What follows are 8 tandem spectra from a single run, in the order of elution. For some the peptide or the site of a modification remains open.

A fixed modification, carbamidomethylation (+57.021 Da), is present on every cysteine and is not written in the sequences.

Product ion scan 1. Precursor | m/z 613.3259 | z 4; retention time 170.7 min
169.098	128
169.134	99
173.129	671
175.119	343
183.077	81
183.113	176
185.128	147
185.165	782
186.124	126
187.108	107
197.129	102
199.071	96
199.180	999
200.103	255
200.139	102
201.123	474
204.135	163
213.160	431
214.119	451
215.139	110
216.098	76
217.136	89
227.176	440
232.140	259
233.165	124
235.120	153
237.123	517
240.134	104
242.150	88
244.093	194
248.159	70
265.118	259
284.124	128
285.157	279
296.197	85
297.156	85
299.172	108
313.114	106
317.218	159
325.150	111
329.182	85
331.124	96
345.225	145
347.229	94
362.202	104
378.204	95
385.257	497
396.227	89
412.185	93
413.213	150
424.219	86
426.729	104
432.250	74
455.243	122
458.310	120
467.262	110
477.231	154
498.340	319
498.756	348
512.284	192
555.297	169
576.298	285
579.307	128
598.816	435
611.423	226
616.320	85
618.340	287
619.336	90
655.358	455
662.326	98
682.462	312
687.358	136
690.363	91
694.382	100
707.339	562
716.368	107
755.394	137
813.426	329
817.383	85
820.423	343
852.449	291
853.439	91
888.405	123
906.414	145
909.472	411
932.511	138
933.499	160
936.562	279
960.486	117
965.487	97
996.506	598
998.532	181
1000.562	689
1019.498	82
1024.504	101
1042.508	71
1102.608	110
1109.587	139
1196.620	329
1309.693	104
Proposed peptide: GGVAQVSIQDSVISLSGPHCIIGR (99%)
Formula: C104H176N32O34S
Share of listed intensity explained: 32%
Cleavages seen: 17 of 23
Observed mass: 2449.274 Da
Residues the ladder does not order: G1-V3, S7-S11
Explained peaks: y1 +R = 175.12, y2 +G = 232.14, y3 +I = 345.23, y4 +I = 458.31, y5 +C = 618.34, y6 +H = 755.39, y6 2+ = 378.20, y7 +P = 852.45, y7 2+ = 426.73, y8 +G = 909.47, y8 2+ = 455.24, y9 +S = 996.51, y9 2+ = 498.76, y10 +L = 1109.59, y10 2+ = 555.30, y11 +S = 1196.62, y11 2+ = 598.82, y12 +I = 1309.69, y12 2+ = 655.36, b3 +GGV = 214.12, b4 +A = 285.16, b5 +Q = 413.21, b6 +V = 512.28, b11 = 1042.51, b8-H2O = 694.38, b11-H2O = 1024.50, a3 = 186.12, int. VAQ = 299.17, int. QDS-H2O = 313.11, int. SIQ = 329.18, int. QDS = 331.12
Looks chimeric with: IAEGFTDTALIMVDNTK, 3+, precursor 613.65. Ions: b2 = 185.13, y2 = 248.16, y3 = 362.20, y4 = 477.23, y5 = 576.30, y6 = 707.34, y7 = 820.42, b10 = 1019.50

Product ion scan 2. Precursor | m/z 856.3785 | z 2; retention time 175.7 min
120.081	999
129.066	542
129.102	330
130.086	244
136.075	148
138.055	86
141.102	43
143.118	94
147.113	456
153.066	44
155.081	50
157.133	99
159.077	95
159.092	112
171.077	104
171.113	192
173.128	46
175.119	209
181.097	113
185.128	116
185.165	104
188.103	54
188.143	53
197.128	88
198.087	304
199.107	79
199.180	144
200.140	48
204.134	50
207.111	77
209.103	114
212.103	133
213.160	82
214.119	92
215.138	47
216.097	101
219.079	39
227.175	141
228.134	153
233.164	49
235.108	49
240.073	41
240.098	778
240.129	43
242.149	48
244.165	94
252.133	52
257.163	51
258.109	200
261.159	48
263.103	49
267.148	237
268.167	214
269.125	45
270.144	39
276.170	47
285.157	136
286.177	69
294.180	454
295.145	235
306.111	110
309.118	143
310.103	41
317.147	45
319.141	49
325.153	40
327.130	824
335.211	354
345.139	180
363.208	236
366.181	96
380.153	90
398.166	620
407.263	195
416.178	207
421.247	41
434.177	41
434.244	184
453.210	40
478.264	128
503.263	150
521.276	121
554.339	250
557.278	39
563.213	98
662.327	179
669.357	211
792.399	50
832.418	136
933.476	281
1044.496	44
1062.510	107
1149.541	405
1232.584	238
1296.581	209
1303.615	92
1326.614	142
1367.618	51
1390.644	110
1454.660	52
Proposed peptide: (+42.01)-SQSAM(+15.99)SETYDFLFK (99%)
Formula: C76H110N16O27S
Share of listed intensity explained: 57%
Cleavages seen: 12 of 13
Organism: Taeniopygia guttata
Observed mass: 1710.742 Da
Residues the ladder does not order: S1-Q2
Explained peaks: y1 +K = 147.11, y2 +F = 294.18, y3 +L = 407.26, y4 +F = 554.34, y5 +D = 669.36, y6 +Y = 832.42, y7 +T = 933.48, y8 +E = 1062.51, y9 +S = 1149.54, y10 +M(+15.99) = 1296.58, y11 +A = 1367.62, y12 +S = 1454.66, b2 +(+42.01)-SQ = 258.11, b3 +S = 345.14, b4 +A = 416.18, b5 +M(+15.99) = 563.21, y1-H2O = 129.10, y1-NH3 = 130.09, y2-H2O = 276.17, y8-H2O = 1044.50, y10-CH4SO = 1232.58, y11-CH4SO = 1303.62, y12-CH4SO = 1390.64, b2-H2O = 240.10, b3-H2O = 327.13, b4-H2O = 398.17, a3 = 317.15, int. SA = 159.08, int. QS-CO = 188.10, int. QS-H2O = 198.09, int. QS = 216.10, int. AM(+15.99) = 219.08, int. FL-CO = 233.16, int. DF-CO = 235.11, int. FL = 261.16, int. DF = 263.10, int. SAM(+15.99) = 306.11, immonium F = 120.08, immonium Y = 136.08

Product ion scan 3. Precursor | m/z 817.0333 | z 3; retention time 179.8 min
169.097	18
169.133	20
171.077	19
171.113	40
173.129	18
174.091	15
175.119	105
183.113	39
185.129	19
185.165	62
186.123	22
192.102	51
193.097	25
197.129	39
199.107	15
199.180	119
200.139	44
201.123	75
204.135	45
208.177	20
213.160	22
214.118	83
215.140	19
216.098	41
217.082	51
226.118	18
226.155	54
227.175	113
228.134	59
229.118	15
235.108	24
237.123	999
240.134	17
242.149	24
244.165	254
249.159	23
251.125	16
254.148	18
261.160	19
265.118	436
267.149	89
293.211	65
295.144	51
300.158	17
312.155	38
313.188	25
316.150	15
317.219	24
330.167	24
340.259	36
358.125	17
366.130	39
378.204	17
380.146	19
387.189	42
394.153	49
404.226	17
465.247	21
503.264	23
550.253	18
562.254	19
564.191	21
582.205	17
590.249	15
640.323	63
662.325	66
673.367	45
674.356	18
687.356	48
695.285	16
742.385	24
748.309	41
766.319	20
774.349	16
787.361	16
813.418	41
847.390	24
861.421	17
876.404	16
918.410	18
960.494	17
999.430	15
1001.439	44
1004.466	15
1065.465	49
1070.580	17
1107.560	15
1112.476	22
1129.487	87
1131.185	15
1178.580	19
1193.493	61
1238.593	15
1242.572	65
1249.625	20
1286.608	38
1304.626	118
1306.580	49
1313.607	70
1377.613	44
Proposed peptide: TYISEYSDLAIQM(+15.99)MM(+15.99)HMQPK (80%) or TYISEYSDLAIQMM(+15.99)M(+15.99)HMQPK (10%) or TYISEYSDLAIQM(+15.99)M(+15.99)MHMQPK (5%)
Organism: Taeniopygia guttata
Observed mass: 2448.078 Da
Explained peaks (best match): y2 +PK = 244.17, y4 +MQ = 503.26, y5 +H = 640.32, y6 +M(+15.99) = 787.36, y9 +QM(+15.99)M = 1193.49, y10 +I = 1306.58, y11 +A = 1377.61, b2 +TY = 265.12, b3 +I = 378.20, y2-H2O = 226.16, y5-NH3 2+ = 312.16, y8-CH4SO = 1001.44, y9-CH4SO = 1129.49, y10-CH4SO = 1242.57, y11-CH4SO = 1313.61, b11-H2O = 1238.59, a2 = 237.12, int. DLA = 300.16, int. AIQ = 313.19, int. SDL = 316.15, int. ISE = 330.17, int. YSD = 366.13, int. SEY = 380.15, int. SDLA = 387.19

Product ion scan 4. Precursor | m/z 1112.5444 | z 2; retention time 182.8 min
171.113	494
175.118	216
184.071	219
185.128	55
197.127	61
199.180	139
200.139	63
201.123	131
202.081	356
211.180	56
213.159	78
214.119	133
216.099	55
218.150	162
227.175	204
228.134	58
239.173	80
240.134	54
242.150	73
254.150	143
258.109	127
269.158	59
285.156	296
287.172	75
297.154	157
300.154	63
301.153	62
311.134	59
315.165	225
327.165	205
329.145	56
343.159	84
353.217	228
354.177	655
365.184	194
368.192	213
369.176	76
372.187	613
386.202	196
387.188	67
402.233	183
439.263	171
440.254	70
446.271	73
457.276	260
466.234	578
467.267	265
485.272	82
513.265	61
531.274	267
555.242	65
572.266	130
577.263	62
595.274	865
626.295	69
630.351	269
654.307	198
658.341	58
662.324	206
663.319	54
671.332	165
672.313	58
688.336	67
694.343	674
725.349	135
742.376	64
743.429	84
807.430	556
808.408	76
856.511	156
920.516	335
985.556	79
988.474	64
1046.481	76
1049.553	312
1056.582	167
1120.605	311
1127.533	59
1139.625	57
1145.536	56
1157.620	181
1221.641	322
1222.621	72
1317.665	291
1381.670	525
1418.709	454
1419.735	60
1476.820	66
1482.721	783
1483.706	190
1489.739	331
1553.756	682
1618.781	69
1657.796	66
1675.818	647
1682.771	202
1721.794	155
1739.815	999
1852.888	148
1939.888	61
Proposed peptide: AVNSLGEATCTAELLVETM(+15.99)AK (99%)
Formula: C92H158N24O35S2
Share of listed intensity explained: 71%
Cleavages seen: 17 of 20
Organism: Taeniopygia guttata
Observed mass: 2223.074 Da
Residues the ladder does not order: A1-V2, G6-E7, A20-K21
Explained peaks: y2 +AK = 218.15, y3 +M(+15.99) = 365.18, y4 +T = 466.23, y5 +E = 595.27, y6 +V = 694.34, y7 +L = 807.43, y8 +L = 920.52, y9 +E = 1049.55, y10 +A = 1120.61, y11 +T = 1221.64, y12 +C = 1381.67, y13 +T = 1482.72, y14 +A = 1553.76, y16 +GE = 1739.82, y17 +L = 1852.89, b2 +AV = 171.11, b3 +N = 285.16, b4 +S = 372.19, b5 +L = 485.27, b7 +GE = 671.33, b8 +A = 742.38, y2-H2O = 200.14, y2-NH3 = 201.12, y4-CH4SO = 402.23, y5-CH4SO = 531.27, y5-H2O = 577.26, y7-CH4SO = 743.43, y8-CH4SO = 856.51, y9-CH4SO = 985.56, y12-CH4SO = 1317.67, y16-CH4SO = 1675.82, y16-H2O = 1721.79, b4-H2O = 354.18, b5-H2O = 467.27, b7-NH3 = 654.31, b8-NH3 = 725.35, a5 = 457.28, int. NS-H2O = 184.07, int. LL-CO = 199.18, int. NS = 202.08, int. LV = 213.16, int. VN = 214.12, int. LL = 227.18, int. GEA = 258.11, int. NSL-H2O = 297.15, int. LGE = 300.15, int. NSL = 315.17, int. SLGE = 387.19

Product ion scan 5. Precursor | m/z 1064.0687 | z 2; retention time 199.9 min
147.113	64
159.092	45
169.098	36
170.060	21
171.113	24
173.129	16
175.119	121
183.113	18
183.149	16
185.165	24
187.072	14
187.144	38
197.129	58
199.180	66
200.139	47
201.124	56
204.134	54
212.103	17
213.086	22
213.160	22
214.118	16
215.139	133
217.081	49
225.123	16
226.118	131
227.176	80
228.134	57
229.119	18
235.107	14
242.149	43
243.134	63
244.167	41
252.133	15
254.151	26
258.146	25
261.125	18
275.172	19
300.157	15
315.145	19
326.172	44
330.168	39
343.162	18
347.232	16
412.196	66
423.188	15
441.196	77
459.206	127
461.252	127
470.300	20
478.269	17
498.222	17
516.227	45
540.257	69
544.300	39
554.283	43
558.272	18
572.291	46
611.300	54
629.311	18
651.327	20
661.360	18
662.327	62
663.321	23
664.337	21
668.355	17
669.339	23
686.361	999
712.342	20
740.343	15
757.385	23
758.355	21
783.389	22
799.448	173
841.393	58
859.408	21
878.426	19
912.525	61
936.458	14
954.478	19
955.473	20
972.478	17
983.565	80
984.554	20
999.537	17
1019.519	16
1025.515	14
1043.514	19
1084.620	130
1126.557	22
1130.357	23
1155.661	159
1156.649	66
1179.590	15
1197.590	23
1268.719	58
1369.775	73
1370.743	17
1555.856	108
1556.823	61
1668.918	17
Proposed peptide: EITDLGETLATAIIPQWQK (99%)
Formula: C96H155N23O31
Share of listed intensity explained: 72%
Cleavages seen: 16 of 18
Observed mass: 2126.123 Da
Residues the ladder does not order: T3-D4, P15-Q16
Explained peaks: y1 +K = 147.11, y2 +Q = 275.17, y3 +W = 461.25, y5 +PQ = 686.36, y6 +I = 799.45, y7 +I = 912.53, y8 +A = 983.57, y9 +T = 1084.62, y10 +A = 1155.66, y11 +L = 1268.72, y12 +T = 1369.78, y14 +GE = 1555.86, y15 +L = 1668.92, y18 2+ +ITD = 999.54, b2 +EI = 243.13, b4 +TD = 459.21, b5 +L = 572.29, b6 +G = 629.31, b7 +E = 758.36, b8 +T = 859.41, b9 +L = 972.48, b10 +A = 1043.51, y2-NH3 = 258.15, y5-NH3 = 669.34, b2-H2O = 225.12, b3-H2O = 326.17, b4-H2O = 441.20, b5-H2O = 554.28, b6-H2O = 611.30, b7-H2O = 740.34, b8-H2O = 841.39, b9-H2O = 954.48, b10-H2O = 1025.52, b11-H2O = 1126.56, b12-H2O = 1197.59, a2 = 215.14, a5 = 544.30, int. LG = 171.11, int. GE = 187.07, int. II-CO = 199.18, int. DL-CO = 201.12, int. TD = 217.08, int. PQ = 226.12, int. II = 227.18, int. DL = 229.12, int. LGE = 300.16, int. QW = 315.15, int. PQW = 412.20, int. PQWQ = 540.26, immonium W = 159.09, b9-H2O 13C = 955.47

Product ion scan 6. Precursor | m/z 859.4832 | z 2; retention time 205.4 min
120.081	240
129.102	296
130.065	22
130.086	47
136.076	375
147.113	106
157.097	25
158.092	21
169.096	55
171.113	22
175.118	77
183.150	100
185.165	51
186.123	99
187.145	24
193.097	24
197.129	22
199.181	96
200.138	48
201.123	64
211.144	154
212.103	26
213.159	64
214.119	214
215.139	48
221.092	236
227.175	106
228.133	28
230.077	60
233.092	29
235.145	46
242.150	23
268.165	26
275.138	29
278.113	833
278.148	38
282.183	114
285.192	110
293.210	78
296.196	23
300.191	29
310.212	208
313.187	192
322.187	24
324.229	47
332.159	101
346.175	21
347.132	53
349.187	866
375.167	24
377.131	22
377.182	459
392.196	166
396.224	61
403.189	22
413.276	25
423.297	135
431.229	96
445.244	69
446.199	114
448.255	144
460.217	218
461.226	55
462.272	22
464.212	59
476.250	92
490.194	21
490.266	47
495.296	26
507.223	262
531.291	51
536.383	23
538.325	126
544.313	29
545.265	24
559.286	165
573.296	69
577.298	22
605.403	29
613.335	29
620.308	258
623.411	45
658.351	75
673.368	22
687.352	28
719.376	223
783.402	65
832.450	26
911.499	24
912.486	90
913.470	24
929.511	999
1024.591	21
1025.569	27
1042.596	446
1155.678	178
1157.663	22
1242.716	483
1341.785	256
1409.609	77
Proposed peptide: YGGVVSILPIVIDNMK (99%)
Formula: C79H132N18O22S
Share of listed intensity explained: 75%
Cleavages seen: 12 of 15
Organism: Taeniopygia guttata
Observed mass: 1716.952 Da
Residues the ladder does not order: Y1-G2, P9-I10, N14-M15
Explained peaks: y1 +K = 147.11, y3 +NM = 392.20, y4 +D = 507.22, y5 +I = 620.31, y6 +V = 719.38, y8 +PI = 929.51, y9 +L = 1042.60, y10 +I = 1155.68, y11 +S = 1242.72, y12 +V = 1341.79, b2 +YG = 221.09, b3 +G = 278.11, b4 +V = 377.18, b5 +V = 476.25, y1-H2O = 129.10, y1-NH3 = 130.09, y3-NH3 = 375.17, y4-NH3 = 490.19, y8-H2O = 911.50, y8-NH3 = 912.49, y9-H2O = 1024.59, y9-NH3 = 1025.57, b7-H2O = 658.35, a2 = 193.10, a4 = 349.19, a5 = 448.26, int. GV = 157.10, int. LP-CO = 183.15, int. IV-CO = 185.17, int. IL-CO = 199.18, int. SI = 201.12, int. LP = 211.14, int. IV = 213.16, int. GGV = 214.12, int. IL = 227.18, int. DN = 230.08, int. VSI-H2O = 282.18, int. VSI = 300.19, int. PIV = 310.21, int. GGVV = 313.19, int. ILP = 324.23, int. VSIL = 413.28, int. LPIV = 423.30, int. PIVID = 538.33, immonium Y = 136.08

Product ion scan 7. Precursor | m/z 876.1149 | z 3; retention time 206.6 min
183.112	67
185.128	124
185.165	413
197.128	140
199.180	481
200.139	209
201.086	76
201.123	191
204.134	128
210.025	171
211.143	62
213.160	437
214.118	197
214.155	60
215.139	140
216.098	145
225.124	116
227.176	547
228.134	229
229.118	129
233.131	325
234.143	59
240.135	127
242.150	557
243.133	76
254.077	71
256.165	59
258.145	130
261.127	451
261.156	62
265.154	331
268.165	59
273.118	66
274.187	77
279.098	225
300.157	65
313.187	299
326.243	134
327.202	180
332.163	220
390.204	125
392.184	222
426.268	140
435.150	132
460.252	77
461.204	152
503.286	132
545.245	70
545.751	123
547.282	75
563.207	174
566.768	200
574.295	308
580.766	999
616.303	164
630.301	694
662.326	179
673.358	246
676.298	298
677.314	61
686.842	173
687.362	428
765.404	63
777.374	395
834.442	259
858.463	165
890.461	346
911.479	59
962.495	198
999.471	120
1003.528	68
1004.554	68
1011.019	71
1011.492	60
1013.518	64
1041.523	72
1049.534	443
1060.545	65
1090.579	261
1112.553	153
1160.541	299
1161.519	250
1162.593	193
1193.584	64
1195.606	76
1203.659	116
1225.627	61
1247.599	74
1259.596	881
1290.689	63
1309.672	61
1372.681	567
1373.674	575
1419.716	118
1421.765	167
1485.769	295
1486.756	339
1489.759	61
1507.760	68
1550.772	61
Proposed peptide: IQASAMAFKQMEQISQFLQAAER (90%)
Formula: C114H184N32O35S2
Share of listed intensity explained: 12%
Cleavages seen: 9 of 22
Organism: Taeniopygia guttata
Observed mass: 2625.323 Da
Residues the ladder does not order: I1-Q2, S4-Q10, Q13-I14, F17-L18, Q19-R23
Explained peaks: y5 = 574.30, y7 +FL = 834.44, y8 +Q = 962.50, y9 +S = 1049.53, y11 +QI = 1290.69, y12 +E = 1419.72, y13 +M = 1550.77, b2 +IQ = 242.15, b3 +A = 313.19, b2-NH3 = 225.12, a2 = 214.16

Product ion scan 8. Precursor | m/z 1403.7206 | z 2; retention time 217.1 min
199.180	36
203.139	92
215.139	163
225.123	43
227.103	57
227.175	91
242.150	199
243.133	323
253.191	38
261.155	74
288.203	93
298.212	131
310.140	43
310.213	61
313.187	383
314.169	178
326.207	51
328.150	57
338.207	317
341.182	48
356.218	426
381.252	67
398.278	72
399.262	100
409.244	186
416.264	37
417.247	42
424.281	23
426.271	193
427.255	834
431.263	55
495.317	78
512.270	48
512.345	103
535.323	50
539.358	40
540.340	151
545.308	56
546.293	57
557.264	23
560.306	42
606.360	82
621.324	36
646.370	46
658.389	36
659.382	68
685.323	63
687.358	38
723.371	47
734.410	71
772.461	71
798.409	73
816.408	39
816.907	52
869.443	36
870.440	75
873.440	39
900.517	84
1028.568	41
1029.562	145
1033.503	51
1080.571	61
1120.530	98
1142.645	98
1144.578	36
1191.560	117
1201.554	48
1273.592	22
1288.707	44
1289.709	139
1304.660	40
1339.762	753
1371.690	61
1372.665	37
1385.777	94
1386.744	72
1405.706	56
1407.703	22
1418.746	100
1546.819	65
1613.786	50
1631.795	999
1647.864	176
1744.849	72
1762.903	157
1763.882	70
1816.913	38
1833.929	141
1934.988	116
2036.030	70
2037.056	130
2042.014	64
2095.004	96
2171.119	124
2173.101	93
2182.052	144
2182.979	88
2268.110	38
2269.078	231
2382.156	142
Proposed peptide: IQAILSSCTADTQEFIEQLLEQLR (90%)
Formula: C121H200N32O42S
Share of listed intensity explained: 14%
Cleavages seen: 11 of 23
Organism: Taeniopygia guttata
Observed mass: 2805.427 Da
Residues the ladder does not order: I1-Q2, S6-C8, T9-E14, F15-I16, E17-L19, L23-R24
Explained peaks: y2 +LR = 288.20, y3 +Q = 416.26, y4 +E = 545.31, y5 +L = 658.39, y8 +EQL = 1028.57, y10 +FI = 1288.71, y19 = 2268.11, b2 +IQ = 242.15, b3 +A = 313.19, b4 +I = 426.27, b5 +L = 539.36, b8 +SSC = 873.44, y14-NH3 = 1744.85, b2-NH3 = 225.12, b4-NH3 = 409.24, b13-NH3 = 1372.67, a4 = 398.28

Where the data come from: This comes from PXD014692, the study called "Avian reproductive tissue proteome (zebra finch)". Sample organism: Taeniopygia guttata. The study characterises the germline-restricted chromosome (GRC) of the zebra finch and tests whether GRC-linked gene paralogs are translated. Testes from seven males and ovaries from two females were analysed by gel-fractionated shotgun proteomics, searching for peptides specific to GRC-linked versus autosomal paralogs. Recorded for this sample: run type: fraction series; extract: RIPA buffer protein extract, SDS-PAGE in-gel tryptic digest. Cleaved with trypsin. Acquisition: HCD on Q Exactive.